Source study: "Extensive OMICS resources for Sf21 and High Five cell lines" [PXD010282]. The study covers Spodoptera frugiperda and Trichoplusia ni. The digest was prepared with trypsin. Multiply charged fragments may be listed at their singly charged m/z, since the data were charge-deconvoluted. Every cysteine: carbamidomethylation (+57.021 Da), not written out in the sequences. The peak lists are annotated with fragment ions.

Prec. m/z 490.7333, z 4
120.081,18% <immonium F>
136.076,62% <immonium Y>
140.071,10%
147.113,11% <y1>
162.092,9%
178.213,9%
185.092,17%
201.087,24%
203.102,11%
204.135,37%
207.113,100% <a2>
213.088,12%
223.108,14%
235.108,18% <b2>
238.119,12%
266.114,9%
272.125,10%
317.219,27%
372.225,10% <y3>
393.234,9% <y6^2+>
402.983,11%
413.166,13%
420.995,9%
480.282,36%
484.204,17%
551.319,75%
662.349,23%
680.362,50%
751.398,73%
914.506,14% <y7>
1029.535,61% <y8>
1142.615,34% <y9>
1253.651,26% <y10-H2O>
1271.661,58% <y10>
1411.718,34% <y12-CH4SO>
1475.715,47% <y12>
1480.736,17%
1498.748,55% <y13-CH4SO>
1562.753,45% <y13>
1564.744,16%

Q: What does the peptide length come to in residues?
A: The peptide has 16 residues.

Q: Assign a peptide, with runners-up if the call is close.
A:
- SFYSGM[Oxidation]EIDEERKPQK (99%)

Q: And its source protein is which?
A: Transmembrane protein 214 (LOC113502830, A0A7E5WJ62, Trichoplusia ni), residues 47 to 62.

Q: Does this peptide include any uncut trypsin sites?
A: 1: after R12.